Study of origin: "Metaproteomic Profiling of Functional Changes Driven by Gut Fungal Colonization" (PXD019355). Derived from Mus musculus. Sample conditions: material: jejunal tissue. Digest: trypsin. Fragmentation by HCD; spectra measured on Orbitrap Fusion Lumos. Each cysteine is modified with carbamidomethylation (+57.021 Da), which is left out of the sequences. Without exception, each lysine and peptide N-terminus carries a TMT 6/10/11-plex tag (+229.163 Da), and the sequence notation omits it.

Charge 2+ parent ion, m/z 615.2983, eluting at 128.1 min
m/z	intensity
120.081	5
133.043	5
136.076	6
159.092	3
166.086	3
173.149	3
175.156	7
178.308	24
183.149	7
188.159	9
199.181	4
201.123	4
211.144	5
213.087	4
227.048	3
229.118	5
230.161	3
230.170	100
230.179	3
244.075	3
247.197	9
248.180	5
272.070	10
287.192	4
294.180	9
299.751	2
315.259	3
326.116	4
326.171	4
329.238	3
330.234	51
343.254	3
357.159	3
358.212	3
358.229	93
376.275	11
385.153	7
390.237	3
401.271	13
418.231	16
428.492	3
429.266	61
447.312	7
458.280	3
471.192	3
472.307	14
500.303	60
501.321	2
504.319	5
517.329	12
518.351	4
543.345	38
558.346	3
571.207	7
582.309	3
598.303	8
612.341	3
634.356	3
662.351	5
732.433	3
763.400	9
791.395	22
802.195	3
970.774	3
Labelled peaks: 166.086 (y1), 326.116 (y2), 287.192 (b1), 418.231 (b2), 662.351 (b4), 791.395 (b5), 390.237 (a2), 634.356 (a4), 763.400 (a5), 120.081 (F immonium), 133.043 (C(cam) immonium), 230.170 (intact tag)
Interpretation: GMPFELCF (prob. 75%)
Measured neutral mass: 1228.582 Da